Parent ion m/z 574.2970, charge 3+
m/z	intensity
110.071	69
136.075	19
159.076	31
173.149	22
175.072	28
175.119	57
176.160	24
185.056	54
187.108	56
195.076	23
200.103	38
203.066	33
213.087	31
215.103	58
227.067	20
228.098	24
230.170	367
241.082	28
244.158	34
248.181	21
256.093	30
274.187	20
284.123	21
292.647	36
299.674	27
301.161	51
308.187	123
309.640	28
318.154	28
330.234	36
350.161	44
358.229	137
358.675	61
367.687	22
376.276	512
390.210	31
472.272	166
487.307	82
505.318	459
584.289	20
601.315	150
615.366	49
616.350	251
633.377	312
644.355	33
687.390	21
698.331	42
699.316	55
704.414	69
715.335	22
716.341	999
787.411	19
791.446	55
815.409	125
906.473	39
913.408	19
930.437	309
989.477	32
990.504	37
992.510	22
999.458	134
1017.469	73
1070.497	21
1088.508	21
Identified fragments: 376.276 -> y1 +K[TMT6plex], 505.318 -> y2 +E, 633.377 -> y3 +Q, 704.414 -> y4 +A, 791.446 -> y5 +S, 906.473 -> y6 +D, 358.229 -> b1 +[TMT6plex]-Q, 472.272 -> b2 +N, 601.315 -> b3 +E, 716.341 -> b4 +D, 815.409 -> b5 +V, 930.437 -> b6 +D, 1017.469 -> b7 +S, 1088.508 -> b8 +A, 487.307 -> y2-H2O, 244.158 -> y2-H2O++, 615.366 -> y3-H2O, 616.350 -> y3-NH3, 308.187 -> y3-H2O++, 687.390 -> y4-NH3, 584.289 -> b3-NH3, 698.331 -> b4-H2O, 699.316 -> b4-NH3, 913.408 -> b6-NH3, 999.458 -> b7-H2O, 1070.497 -> b8-H2O, 330.234 -> a1, 787.411 -> a5, 989.477 -> a7, 159.076 -> int SA, 175.072 -> int DS-CO, 185.056 -> int DS-H2O, 187.108 -> int DV-CO, 200.103 -> int AQ, 203.066 -> int DS, 215.103 -> int DV, 230.170 -> cleaved tag
Interpretation: [TMT6plex]-QNEDVDSAQEK[TMT6plex]
ID confidence: 99%
Modified residues: a TMT 6/10/11-plex tag on the N-terminus and a TMT 6/10/11-plex tag on K11
Calculated monoisotopic mass: 1719.8681 Da
Error: +0.6 ppm
Share of listed intensity explained: 86%
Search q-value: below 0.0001
Species: Homo sapiens
Order not fixed by the main ion series: none

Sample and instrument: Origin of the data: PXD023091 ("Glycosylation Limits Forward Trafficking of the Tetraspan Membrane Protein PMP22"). The material is from Homo sapiens. The sample: strain: HEK293; material: cell lysate; treatment: anti-myc co-immunoprecipitation (PMP22 bait); extract: anti-myc immunoprecipitate; method: TMT 6-plex, MudPIT LC-MS/MS. Peptides were generated by digestion with trypsin. Fragmentation used: HCD.